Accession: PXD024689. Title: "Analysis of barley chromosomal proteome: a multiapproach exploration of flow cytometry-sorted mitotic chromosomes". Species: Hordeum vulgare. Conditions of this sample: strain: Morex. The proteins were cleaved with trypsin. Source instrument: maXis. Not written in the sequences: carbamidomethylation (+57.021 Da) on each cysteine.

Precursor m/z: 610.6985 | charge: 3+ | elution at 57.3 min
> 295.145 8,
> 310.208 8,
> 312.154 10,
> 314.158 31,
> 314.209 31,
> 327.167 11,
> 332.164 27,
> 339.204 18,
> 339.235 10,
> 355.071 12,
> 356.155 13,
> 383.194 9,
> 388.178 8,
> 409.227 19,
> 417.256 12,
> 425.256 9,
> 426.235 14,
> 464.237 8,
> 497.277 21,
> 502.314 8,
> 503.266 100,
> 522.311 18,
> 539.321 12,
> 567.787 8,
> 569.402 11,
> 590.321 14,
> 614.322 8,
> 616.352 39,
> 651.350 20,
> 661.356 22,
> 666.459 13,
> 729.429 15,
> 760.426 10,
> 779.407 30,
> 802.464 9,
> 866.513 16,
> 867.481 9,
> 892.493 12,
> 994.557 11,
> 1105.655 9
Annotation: 503.27 y4, 616.35 y5, 314.21 b3, 339.20 internal PQL, 426.24 internal LSPQ, 539.32 b5, 994.56 y8, 802.46 y14++
Proposed sequence: ILSPQLAIQHILPCVK - good, 90%
Modifications: only the fixed ones
Chemical formula: C84H144N22O21S
Precursor mass error: +7.6 ppm
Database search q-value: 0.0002
From protein: Phosphatase PP2A regulatory subunit A/Splicing factor 3B subunit 1-like HEAT repeat domain-containing protein (LOC123398603, A0A8I7BEB2)
Protein positions: 310-325
Organism: Hordeum vulgare
Observed mass: 1829.074 Da